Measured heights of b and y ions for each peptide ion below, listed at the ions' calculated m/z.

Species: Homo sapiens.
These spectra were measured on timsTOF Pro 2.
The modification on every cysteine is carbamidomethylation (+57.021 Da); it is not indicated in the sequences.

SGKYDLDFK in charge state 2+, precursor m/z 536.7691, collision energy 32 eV
273.156 | 31 b3
294.181 | 20 y2
409.208 | 30 y3
436.219 | 22 b4
522.292 | 52 y4
551.246 | 41 b5
637.319 | 19 y5
664.330 | 31 b6
779.357 | 60 b7
800.383 | 100 y6
926.425 | 24 b8
928.477 | 24 y7
985.499 | 18 y8

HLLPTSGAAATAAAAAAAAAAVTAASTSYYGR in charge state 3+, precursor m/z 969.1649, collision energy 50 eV
232.140 | 27 y2
364.234 | 26 b3
395.204 | 28 y3
424.735 | 36 b9++
460.253 | 43 b10++
510.777 | 39 b11++
546.296 | 36 b12++
558.267 | 23 y4
581.814 | 51 b13++
617.333 | 66 b14++
645.299 | 16 y5
649.367 | 23 b6
652.852 | 54 b15++
688.370 | 77 b16++
706.388 | 14 b7
723.889 | 100 b17++
746.347 | 19 y6
759.407 | 28 b18++
777.425 | 30 b8
794.926 | 31 b19++
830.444 | 42 b20++
833.379 | 58 y7
865.963 | 42 b21++
904.416 | 32 y8
915.497 | 14 b22++
919.500 | 23 b10
975.453 | 44 y9
1020.547 | 14 b11
1037.058 | 30 b25++
1076.501 | 48 y10
1091.584 | 12 b12
1175.569 | 18 y11
1246.606 | 5 y12
1304.696 | 13 b15
1317.643 | 27 y13
1375.733 | 16 b16
1388.680 | 14 y14
1459.718 | 16 y15

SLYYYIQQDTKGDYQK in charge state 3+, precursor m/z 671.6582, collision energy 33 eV
364.187 | 34 b3
438.235 | 40 y3
527.250 | 18 b4
541.759 | 21 y9++
553.262 | 30 y4
605.789 | 31 y10++
610.283 | 22 y5
662.331 | 93 y11++
690.313 | 20 b5
738.378 | 24 y6
743.862 | 93 y12++
825.394 | 52 y13++
839.426 | 16 y7
906.926 | 100 y14++
931.456 | 23 b7
954.453 | 42 y8
1082.511 | 23 y9
1210.570 | 26 y10
1323.654 | 23 y11

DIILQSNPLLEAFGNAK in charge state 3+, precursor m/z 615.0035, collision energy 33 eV
147.113 | 4 y1
229.118 | 30 b2
342.202 | 38 b3
389.214 | 39 y4
455.286 | 35 b4
530.295 | 51 y10++
536.283 | 45 y5
583.345 | 15 b5
607.320 | 61 y6
670.377 | 26 b6
694.862 | 32 y13++
736.362 | 100 y7
784.420 | 44 b7
849.446 | 45 y8
881.473 | 13 b8
962.531 | 19 y9
1059.583 | 18 y10
1173.626 | 33 y11
1260.658 | 31 y12

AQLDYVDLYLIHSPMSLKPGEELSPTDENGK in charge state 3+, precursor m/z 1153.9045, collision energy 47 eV
428.214 | 22 b4
447.220 | 93 y4
591.277 | 17 b5
663.294 | 47 y6
690.346 | 63 b6
760.347 | 80 y7
805.373 | 68 b7
847.379 | 15 y8
918.457 | 41 b8
923.956 | 93 b16++
1008.483 | 100 y19++
1044.545 | 73 b18++
1077.013 | 76 y20++
1190.097 | 72 y22++
1194.604 | 68 b10
1271.628 | 97 y23++
1307.167 | 67 b23++
1372.623 | 40 y13
1435.218 | 76 y26++
1574.263 | 63 y28++

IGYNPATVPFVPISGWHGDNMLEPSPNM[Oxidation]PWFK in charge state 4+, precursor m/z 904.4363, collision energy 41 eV
289.160 | 8 y4++
294.181 | 100 y2
468.226 | 72 y7++
560.268 | 92 y9++
577.313 | 58 y4
616.309 | 81 b6
624.790 | 94 y10++
717.357 | 77 b7
724.349 | 70 y5
816.425 | 85 b8
838.392 | 59 y6
861.387 | 76 y14++
935.444 | 51 y7
1022.476 | 35 y8
1060.546 | 35 b10
1062.021 | 44 b20++
1119.529 | 37 y9
1127.541 | 60 b21++
1184.083 | 32 b22++
1228.562 | 74 y21++
1248.572 | 44 y10
1248.604 | 84 b23++
1278.096 | 77 y22++
1400.156 | 79 y24++
1513.805 | 8 b15

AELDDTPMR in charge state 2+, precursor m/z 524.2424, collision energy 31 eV
403.212 | 39 y3
429.198 | 51 b4
504.260 | 32 y4
619.287 | 49 y5
645.273 | 27 b6
734.314 | 100 y6
847.398 | 97 y7
976.440 | 27 y8

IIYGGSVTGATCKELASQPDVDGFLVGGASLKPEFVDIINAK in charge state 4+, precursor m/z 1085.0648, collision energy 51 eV
558.361 | 68 y5
690.382 | 76 b7
719.356 | 77 b14++
772.456 | 22 y7
879.493 | 78 y17++
936.035 | 70 y18++
1048.567 | 37 y9
1095.594 | 32 y21++
1145.128 | 100 y22++
1251.168 | 60 y24++
1273.715 | 44 y11
1315.197 | 8 y25++

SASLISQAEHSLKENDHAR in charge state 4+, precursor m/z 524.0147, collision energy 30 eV
246.108 | 52 b3
603.802 | 100 y10++
612.285 | 62 y5
668.324 | 50 y11++
703.842 | 65 y12++
741.327 | 29 y6
811.388 | 52 y14++
867.930 | 84 y15++
869.422 | 27 y7
982.506 | 46 y8
1069.538 | 59 y9
1224.622 | 6 b12

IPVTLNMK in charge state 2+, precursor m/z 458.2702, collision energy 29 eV
392.196 | 46 y3
411.260 | 18 b4
505.280 | 21 y4
524.344 | 16 b5
606.328 | 100 y5
638.387 | 20 b6
705.396 | 43 y6
802.449 | 57 y7